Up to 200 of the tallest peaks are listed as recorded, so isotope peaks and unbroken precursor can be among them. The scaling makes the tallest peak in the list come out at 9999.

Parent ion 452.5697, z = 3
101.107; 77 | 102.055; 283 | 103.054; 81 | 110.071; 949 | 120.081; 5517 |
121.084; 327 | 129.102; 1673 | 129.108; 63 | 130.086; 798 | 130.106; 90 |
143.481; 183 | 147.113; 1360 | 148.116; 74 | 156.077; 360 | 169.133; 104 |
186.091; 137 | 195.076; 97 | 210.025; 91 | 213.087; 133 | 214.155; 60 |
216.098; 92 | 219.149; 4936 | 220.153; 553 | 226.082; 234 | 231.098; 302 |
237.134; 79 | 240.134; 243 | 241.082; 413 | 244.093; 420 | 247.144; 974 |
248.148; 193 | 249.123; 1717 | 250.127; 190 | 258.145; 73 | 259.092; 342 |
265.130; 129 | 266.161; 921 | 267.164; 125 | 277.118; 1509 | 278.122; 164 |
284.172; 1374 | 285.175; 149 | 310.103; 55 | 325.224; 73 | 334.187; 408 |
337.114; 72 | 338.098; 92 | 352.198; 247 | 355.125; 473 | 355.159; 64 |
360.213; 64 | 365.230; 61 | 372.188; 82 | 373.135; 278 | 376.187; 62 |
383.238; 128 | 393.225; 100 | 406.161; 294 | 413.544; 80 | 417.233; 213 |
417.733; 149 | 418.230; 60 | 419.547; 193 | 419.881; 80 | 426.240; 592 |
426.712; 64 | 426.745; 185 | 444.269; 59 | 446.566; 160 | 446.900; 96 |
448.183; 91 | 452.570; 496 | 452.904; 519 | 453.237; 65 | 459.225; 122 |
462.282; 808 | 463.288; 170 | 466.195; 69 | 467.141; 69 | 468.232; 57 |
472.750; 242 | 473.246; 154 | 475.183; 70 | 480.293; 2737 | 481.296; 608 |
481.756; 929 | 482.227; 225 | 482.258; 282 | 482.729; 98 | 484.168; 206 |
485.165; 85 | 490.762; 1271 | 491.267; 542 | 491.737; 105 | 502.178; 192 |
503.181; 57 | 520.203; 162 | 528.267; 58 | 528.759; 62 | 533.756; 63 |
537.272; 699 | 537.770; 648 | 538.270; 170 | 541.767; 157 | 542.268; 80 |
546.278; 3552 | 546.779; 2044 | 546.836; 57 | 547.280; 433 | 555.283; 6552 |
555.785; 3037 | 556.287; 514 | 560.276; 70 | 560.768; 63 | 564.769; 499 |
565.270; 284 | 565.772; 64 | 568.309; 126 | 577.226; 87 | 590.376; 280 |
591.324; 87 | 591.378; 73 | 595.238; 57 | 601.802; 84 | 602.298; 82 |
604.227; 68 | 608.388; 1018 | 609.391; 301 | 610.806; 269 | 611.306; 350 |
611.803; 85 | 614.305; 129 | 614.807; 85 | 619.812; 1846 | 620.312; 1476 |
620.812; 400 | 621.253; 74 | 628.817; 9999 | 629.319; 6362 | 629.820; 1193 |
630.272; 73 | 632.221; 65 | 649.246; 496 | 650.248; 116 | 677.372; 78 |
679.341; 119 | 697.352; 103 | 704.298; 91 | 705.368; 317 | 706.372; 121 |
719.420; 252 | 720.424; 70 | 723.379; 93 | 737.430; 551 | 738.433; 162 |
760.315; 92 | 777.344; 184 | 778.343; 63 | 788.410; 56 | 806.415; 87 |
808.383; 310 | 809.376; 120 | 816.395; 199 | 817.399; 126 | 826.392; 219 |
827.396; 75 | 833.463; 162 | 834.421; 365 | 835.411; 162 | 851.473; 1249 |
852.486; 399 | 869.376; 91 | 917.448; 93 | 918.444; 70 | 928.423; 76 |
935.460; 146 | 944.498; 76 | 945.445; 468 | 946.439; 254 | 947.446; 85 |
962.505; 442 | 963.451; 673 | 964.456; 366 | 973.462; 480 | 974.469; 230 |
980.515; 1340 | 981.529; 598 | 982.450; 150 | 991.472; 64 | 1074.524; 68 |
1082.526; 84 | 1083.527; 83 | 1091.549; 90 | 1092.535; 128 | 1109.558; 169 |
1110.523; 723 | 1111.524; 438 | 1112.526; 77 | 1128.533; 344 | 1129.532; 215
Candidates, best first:
* VFEENEKPVHK - 0.99
PTMs: none | Molecular formula: C61H94N16O19 | Monoisotopic mass: 1354.6881 Da | Stretches of unproven order: none
Peaks accounted for:
mz,ion
147.11,y1+
284.17,y2+
383.24,y3+
480.29,y4+
608.39,y5+
737.43,y6+
851.47,y7+
426.24,y7++
980.52,y8+
490.76,y8++
1109.56,y9+
555.28,y9++
628.82,y10++
419.55,y10+++
247.14,b2+
376.19,b3+
973.46,b8+
129.10,y1-H2O+
130.09,y1-NH3+
266.16,y2-H2O+
365.23,y3-H2O+
462.28,y4-H2O+
719.42,y6-H2O+
360.21,y6-H2O++
833.46,y7-H2O+
417.23,y7-H2O++
962.51,y8-H2O+
481.76,y8-H2O++
1091.55,y9-H2O+
1092.54,y9-NH3+
546.28,y9-H2O++
619.81,y10-H2O++
219.15,a2+
446.57,p-H2O+++
452.57,p+++
216.10,int. EN-CO
226.08,int. EN-H2O
231.10,int. EE-CO
237.13,int. VH
240.13,int. EK-H2O
241.08,int. EE-H2O
244.09,int. EN
249.12,int. FE-CO
258.15,int. EK
259.09,int. EE
277.12,int. FE
325.22,int. KPV
334.19,int. PVH
355.13,int. EEN-H2O
372.19,int. NEK
373.14,int. EEN
406.16,int. FEE
502.18,int. EENE
520.20,int. FEEN
101.11,K immonium
102.06,E immonium
110.07,H immonium
120.08,F immonium
121.08,F immonium 13C
130.11,y1-H2O+ 13C
148.12,y1+ 13C
220.15,a2+ 13C
248.15,b2+ 13C
250.13,int. FE-CO 13C
267.16,y2-H2O+ 13C
278.12,int. FE 13C
285.18,y2+ 13C
417.73,y7-H2O++ 13C
418.23,y7-H2O++ 13C2
419.88,y10+++ 13C
426.75,y7++ 13C
446.90,p-H2O+++ 13C
452.90,p+++ 13C
453.24,p+++ 13C2
463.29,y4-H2O+ 13C
481.30,y4+ 13C
482.26,y8-H2O++ 13C
491.27,y8++ 13C
503.18,int. EENE 13C
546.78,y9-H2O++ 13C
547.28,y9-H2O++ 13C2
555.79,y9++ 13C
556.29,y9++ 13C2
609.39,y5+ 13C
620.31,y10-H2O++ 13C
620.81,y10-H2O++ 13C2
629.32,y10++ 13C
629.82,y10++ 13C2
720.42,y6-H2O+ 13C
738.43,y6+ 13C
974.47,b8+ 13C

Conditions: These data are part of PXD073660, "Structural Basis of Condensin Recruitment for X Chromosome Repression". The sample derives from Caenorhabditis elegans. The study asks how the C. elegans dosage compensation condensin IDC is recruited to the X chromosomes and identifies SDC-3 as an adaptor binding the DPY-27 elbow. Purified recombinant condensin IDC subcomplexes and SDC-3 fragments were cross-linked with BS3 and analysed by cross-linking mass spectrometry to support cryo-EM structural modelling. Sample conditions: treatment: BS3 cross-linking; dose: 0.5 mM BS3; extract: in-gel trypsin digest of cross-linked bands. Enzyme used for proteolysis: trypsin. Spectrometer: Orbitrap Ascend.